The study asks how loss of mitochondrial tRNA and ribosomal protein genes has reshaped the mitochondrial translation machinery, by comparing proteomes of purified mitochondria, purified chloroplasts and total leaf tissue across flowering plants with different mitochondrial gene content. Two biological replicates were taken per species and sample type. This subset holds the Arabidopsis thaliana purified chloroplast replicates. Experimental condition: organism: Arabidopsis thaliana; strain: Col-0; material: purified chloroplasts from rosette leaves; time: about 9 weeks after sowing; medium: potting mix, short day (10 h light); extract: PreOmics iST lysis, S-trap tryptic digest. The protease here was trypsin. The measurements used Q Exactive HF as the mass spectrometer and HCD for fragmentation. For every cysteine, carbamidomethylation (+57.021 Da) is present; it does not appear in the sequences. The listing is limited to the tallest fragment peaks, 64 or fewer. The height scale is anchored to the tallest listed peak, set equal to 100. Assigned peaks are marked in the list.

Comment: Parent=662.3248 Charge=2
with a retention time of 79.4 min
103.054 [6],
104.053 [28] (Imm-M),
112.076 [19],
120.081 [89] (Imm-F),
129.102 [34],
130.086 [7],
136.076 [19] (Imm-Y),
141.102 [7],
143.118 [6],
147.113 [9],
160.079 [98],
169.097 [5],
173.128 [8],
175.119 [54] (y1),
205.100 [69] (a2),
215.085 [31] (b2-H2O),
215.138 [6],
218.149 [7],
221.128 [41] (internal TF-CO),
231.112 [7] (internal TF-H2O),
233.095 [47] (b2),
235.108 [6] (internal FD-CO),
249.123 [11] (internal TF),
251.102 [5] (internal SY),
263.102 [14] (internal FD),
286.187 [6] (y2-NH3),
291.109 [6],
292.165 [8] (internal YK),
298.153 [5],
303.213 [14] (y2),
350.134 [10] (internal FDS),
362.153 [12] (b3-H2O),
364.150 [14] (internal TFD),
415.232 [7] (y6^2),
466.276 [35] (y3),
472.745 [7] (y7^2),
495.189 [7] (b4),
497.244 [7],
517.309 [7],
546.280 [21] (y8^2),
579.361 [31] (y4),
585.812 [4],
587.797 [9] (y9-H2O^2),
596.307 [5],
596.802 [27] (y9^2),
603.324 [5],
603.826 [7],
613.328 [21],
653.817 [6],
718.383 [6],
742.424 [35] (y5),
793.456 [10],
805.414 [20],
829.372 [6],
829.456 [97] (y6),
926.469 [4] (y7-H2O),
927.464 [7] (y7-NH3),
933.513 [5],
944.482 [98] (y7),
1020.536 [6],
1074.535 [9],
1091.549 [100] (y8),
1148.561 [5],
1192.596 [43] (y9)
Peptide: MTFDSYLYKR (confidence 0.99)
Modified residues: none
Elemental formula: C61H90N14O17S
Calculated monoisotopic mass: 1322.6329 Da
Error: +1.6 ppm
Explained intensity: 74%
Bonds covered: 9 of 9
From protein: Geranylgeranyl diphosphate reductase, chloroplastic (CHLP, Q9CA67)
Precursor neutral mass: 1322.635 Da